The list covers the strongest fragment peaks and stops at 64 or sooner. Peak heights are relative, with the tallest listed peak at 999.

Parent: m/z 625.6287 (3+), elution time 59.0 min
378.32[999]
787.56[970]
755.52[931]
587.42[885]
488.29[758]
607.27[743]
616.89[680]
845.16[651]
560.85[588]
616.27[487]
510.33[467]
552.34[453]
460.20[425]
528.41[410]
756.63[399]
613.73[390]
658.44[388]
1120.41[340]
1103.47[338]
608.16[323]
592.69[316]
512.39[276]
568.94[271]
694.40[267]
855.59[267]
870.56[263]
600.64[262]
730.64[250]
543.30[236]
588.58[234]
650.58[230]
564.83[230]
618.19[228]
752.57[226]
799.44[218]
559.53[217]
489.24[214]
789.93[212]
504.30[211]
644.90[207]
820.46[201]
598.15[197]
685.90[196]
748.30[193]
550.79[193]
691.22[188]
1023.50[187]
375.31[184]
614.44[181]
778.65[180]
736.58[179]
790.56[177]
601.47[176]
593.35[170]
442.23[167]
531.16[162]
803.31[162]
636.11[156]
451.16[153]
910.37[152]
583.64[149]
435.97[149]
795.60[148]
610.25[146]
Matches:
#1 WDNC[+57.0215]DEGKDPAVIRSL | firm
Elemental formula: C79H123N23O28S
Calculated monoisotopic mass: 1873.8629 Da
Mass error: +0.8 ppm
Share of listed intensity explained: 48%
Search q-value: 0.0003
From protein: Ganglioside GM2 activator (GM2A, P17900)
Species: Homo sapiens
Interpreted peaks:
375.31  y(3)
378.32  y(7)^2
435.97  y(8)^2
488.29  y(4)
489.24  y(4) isotope
528.41  y(10)^2
560.85  b(9)^2
587.42  y(5)
588.58  y(5) isotope
592.69  y(11)^2
644.90  b(11)^2
650.58  y(12)^2
658.44  y(6)
691.22  b(5)
694.40  b(12)^2
730.64  y(13)^2
755.52  y(7)
756.63  y(7) isotope
787.56  y(14)^2
845.16  y(15)^2
870.56  y(8)
1120.41  b(9)

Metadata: The sample was prepared from Homo sapiens. Proteins were subjected to digestion with chymotrypsin. The spectra were recorded with CID fragmentation. Fragment m/z values are accurate only to about 0.5.